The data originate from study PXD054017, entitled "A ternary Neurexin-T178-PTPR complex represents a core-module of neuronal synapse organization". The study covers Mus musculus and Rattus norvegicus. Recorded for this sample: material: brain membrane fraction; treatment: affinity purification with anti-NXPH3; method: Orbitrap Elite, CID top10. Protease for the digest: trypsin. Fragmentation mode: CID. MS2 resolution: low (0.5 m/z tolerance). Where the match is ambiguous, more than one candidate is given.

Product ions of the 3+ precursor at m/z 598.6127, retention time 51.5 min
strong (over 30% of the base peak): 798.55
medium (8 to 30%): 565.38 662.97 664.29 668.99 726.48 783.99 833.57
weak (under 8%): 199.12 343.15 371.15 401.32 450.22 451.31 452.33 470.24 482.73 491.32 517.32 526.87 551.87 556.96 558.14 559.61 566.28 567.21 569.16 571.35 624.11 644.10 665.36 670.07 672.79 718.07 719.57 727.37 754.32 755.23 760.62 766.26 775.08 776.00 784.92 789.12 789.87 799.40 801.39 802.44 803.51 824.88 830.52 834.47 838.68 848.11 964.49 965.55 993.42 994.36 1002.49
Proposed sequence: KVN[Deamidated]DGEWYHVDFQR - almost certain, 98%
Elemental formula: C81H112N22O25; Theoretical neutral mass: 1792.8169 Da; Error: -0.3 ppm; Matched intensity: 38%; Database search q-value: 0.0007; Precursor neutral mass: 1792.816 Da; Residues whose order the peaks leave open: G5-W7, F12-R14
Labelled peaks:
450.22 → y3
565.38 → y4
664.29 → y5
801.39 → y6
401.32 → y6(2+)
964.49 → y7
668.99 → y10(2+)
726.48 → y11(2+)
783.99 → y12(2+)
833.57 → y13(2+)
343.15 → b3
993.42 → b8
451.31 → y3+i
566.28 → y4+i
665.36 → y5+i
802.44 → y6+i
965.55 → y7+i
994.36 → b8+i